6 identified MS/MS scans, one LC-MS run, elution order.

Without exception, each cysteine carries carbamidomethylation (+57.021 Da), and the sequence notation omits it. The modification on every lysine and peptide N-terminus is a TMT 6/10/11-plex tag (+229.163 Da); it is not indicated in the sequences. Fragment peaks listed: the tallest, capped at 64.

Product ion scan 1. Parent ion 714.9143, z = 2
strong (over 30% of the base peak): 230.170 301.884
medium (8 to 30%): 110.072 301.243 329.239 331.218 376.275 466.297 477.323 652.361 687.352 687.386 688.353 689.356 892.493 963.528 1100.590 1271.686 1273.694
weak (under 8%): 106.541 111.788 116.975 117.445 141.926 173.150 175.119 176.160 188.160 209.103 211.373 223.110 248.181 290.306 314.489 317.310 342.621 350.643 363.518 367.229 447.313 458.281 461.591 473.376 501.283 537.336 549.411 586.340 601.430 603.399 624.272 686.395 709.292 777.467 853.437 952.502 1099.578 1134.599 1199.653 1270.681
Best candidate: VHADSNVTK
Chance of being right: 0.99
Theoretical neutral mass: 1427.8138 Da | Precursor error: +0.2 ppm | From protein: Coiled-coil domain-containing protein 141 (Ccdc141, E9Q8Q6)
Fragment ions: 230.170 = cleaved tag; 329.239 = b(1); 301.243 = a(1); 110.072 = immonium H; 376.275 = y(1); 963.528 = y(7); 466.297 = b(2); 652.361 = b(4); 477.323 = y(2); 1100.590 = y(8); 892.493 = y(6); 853.437 = b(6); 777.467 = y(5); 952.502 = b(7); 537.336 = b(3)

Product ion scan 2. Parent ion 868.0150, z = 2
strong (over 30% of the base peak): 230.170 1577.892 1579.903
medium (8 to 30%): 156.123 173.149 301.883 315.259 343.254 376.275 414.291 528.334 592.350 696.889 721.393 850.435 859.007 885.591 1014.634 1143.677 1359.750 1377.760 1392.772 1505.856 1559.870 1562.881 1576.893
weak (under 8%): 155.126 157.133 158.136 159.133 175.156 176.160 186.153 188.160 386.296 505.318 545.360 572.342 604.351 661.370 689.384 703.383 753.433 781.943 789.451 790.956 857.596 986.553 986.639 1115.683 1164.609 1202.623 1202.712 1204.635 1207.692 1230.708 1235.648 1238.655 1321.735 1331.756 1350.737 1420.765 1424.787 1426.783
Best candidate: LANKEESEK
Chance of being right: 0.99
Theoretical neutral mass: 1734.0132 Da | Precursor error: +1.3 ppm | From protein: Ryanodine receptor 2 (Ryr2, E9Q401)
Fragment ions: 230.170 = cleaved tag; 376.275 = y(1); 343.254 = b(1); 592.350 = y(3); 1392.772 = y(8); 315.259 = a(1); 1014.634 = b(5); 1143.677 = b(6); 721.393 = y(4); 414.291 = b(2); 1359.750 = b(8); 850.435 = y(5); 859.007 = p-18(2+); 885.591 = b(4); 696.889 = y(8)(2+); 528.334 = b(3); 1321.735 = y(7); 1230.708 = b(7); 505.318 = y(2); 1207.692 = y(6); 1331.756 = a(8); 986.639 = a(5); 857.596 = a(4); 1115.683 = a(6); 661.370 = y(7)(2+); 386.296 = a(2); 604.351 = y(6)(2+); 572.342 = b(6)(2+); 703.383 = y(4)-18; 1202.712 = a(7)

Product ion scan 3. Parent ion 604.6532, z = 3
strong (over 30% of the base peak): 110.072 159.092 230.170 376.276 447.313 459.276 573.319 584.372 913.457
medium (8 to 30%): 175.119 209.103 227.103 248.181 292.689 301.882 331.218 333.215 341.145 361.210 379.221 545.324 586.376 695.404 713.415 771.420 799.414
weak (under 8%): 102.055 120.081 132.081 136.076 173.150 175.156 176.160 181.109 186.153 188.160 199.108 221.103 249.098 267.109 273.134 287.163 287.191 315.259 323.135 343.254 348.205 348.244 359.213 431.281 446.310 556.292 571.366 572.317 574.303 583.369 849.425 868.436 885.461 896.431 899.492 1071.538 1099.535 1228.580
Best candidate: TQNPENWEHAK
Chance of being right: 0.99
Theoretical neutral mass: 1810.9368 Da | Precursor error: +0.5 ppm | From protein: Dystrophin (Dmd, P11531)
Fragment ions: 573.319 = b(3); 230.170 = cleaved tag; 447.313 = y(2); 376.276 = y(1); 110.072 = immonium H; 159.092 = immonium W; 584.372 = y(3); 913.457 = b(6); 459.276 = b(2); 799.414 = b(5); 292.689 = y(3)(2+); 331.218 = b(1); 545.324 = a(3); 713.415 = y(4); 771.420 = a(5); 341.145 = NPE internal; 695.404 = y(4)-18; 209.103 = HA internal; 227.103 = PE internal; 885.461 = a(6); 249.098 = EH-18 internal; 1099.535 = b(7); 102.055 = immonium E; 199.108 = PE-28 internal; 1071.538 = a(7); 348.205 = y(4)-18(2+); 181.109 = HA-28 internal; 899.492 = y(5); 1228.580 = b(8); 431.281 = a(2); 556.292 = b(3)-17; 267.109 = EH internal; 896.431 = b(6)-17; 323.135 = NPE-18 internal

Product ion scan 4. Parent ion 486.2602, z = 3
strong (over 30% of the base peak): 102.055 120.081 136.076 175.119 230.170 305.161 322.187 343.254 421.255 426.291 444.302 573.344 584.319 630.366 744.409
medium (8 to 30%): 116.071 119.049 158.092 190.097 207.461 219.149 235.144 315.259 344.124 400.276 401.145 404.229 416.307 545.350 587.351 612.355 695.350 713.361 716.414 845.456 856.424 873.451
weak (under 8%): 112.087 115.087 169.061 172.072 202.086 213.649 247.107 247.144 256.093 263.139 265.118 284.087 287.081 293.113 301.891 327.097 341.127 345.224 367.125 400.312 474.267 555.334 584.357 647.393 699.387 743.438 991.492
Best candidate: LTEGNEYVFR
Chance of being right: 0.99
Theoretical neutral mass: 1455.7561 Da | Precursor error: +1.8 ppm | From protein: Titin (Ttn, A2ASS6)
Fragment ions: 421.255 = y(3); 136.076 = immonium Y; 175.119 = y(1); 322.187 = y(2); 444.302 = b(2); 343.254 = b(1); 584.319 = y(4); 573.344 = b(3); 230.170 = cleaved tag; 102.055 = immonium E; 630.366 = b(4); 120.081 = immonium F; 305.161 = y(2)-17; 744.409 = b(5); 426.291 = b(2)-18; 315.259 = a(1); 158.092 = y(1)-17; 716.414 = a(5); 713.361 = y(5); 235.144 = YV-28 internal; 545.350 = a(3); 219.149 = VF-28 internal; 416.307 = a(2); 873.451 = b(6); 856.424 = b(6)-17; 845.456 = a(6); 695.350 = y(5)-18; 612.355 = b(4)-18; 404.229 = y(3)-17; 172.072 = GN internal; 263.139 = YV internal; 247.144 = VF internal; 265.118 = EY-28 internal; 112.087 = immonium R-17; 555.334 = b(3)-18; 293.113 = EY internal

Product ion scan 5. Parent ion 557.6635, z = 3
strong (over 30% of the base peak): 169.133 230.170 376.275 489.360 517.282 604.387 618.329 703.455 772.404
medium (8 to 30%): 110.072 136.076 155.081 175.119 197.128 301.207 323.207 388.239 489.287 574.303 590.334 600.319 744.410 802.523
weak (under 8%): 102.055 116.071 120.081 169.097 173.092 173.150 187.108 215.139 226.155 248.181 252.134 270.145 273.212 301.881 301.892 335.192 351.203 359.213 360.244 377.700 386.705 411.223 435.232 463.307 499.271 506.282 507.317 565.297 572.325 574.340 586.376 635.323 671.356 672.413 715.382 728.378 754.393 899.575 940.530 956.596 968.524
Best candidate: ASETPGPVVDLK
Chance of being right: 0.99
Theoretical neutral mass: 1669.9656 Da | Precursor error: +1.8 ppm | From protein: Titin (Ttn, A2ASS6)
Fragment ions: 772.404 = b(6); 618.329 = b(4); 489.360 = y(2); 376.275 = y(1); 604.387 = y(3); 517.282 = b(3); 169.133 = PV-28 internal; 230.170 = cleaved tag; 703.455 = y(4); 600.319 = b(4)-18; 590.334 = a(4); 155.081 = PG internal; 489.287 = a(3); 197.128 = PV internal; 301.207 = b(1); 744.410 = a(6); 388.239 = b(2); 802.523 = y(5); 940.530 = a(8); 252.134 = PGP internal; 273.212 = a(1); 754.393 = b(6)-18; 351.203 = PGPV internal; 968.524 = b(8); 102.055 = immonium E; 360.244 = a(2); 715.382 = b(5); 411.223 = PVVD internal; 565.297 = PGPVVD internal; 956.596 = y(7); 899.575 = y(6); 499.271 = b(3)-18; 586.376 = y(3)-18

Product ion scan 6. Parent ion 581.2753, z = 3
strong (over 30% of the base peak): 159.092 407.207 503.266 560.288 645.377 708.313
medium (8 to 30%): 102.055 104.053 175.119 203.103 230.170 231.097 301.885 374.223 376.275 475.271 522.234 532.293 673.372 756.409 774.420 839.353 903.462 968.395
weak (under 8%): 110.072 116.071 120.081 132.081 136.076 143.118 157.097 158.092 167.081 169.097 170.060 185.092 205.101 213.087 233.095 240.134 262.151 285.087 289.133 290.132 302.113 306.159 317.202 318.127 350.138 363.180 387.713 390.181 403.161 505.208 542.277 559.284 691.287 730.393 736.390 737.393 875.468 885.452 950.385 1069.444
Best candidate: SGEGITEMWDTMR
Chance of being right: 0.99
Theoretical neutral mass: 1740.8014 Da | Precursor error: +1.5 ppm | From protein: Methylmalonic aciduria type A homolog, mitochondrial (Mmaa, Q8C7H1)
Fragment ions: 560.288 = b(4); 708.313 = y(5); 407.207 = y(3); 503.266 = b(3); 159.092 = immonium W; 645.377 = a(5); 175.119 = y(1); 673.372 = b(5); 522.234 = y(4); 839.353 = y(6); 230.170 = cleaved tag; 756.409 = b(6)-18; 104.053 = immonium M; 102.055 = immonium E; 903.462 = b(7); 231.097 = TE internal; 774.420 = b(6); 203.103 = TE-28 internal; 475.271 = a(3); 374.223 = b(2); 532.293 = a(4); 968.395 = y(7); 317.202 = b(1); 158.092 = y(1)-17; 289.133 = y(2)-17; 875.468 = a(7); 1069.444 = y(8); 306.159 = y(2); 290.132 = MW-28 internal; 205.101 = TM-28 internal; 233.095 = TM internal; 302.113 = WD internal; 505.208 = y(4)-17; 542.277 = b(4)-18; 885.452 = b(7)-18; 403.161 = WDT internal; 390.181 = y(3)-17; 318.127 = MW internal; 691.287 = y(5)-17; 950.385 = y(7)-18; 213.087 = TE-18 internal

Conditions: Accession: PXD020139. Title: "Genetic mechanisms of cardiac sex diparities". Taxon: Mus musculus. Sample details: material: heart; mixed conditions: sexes and strains or genotypes in one TMT set; fraction: 3. The digest was prepared with trypsin. Fragmentation was carried out by HCD, with Q Exactive HF as the instrument.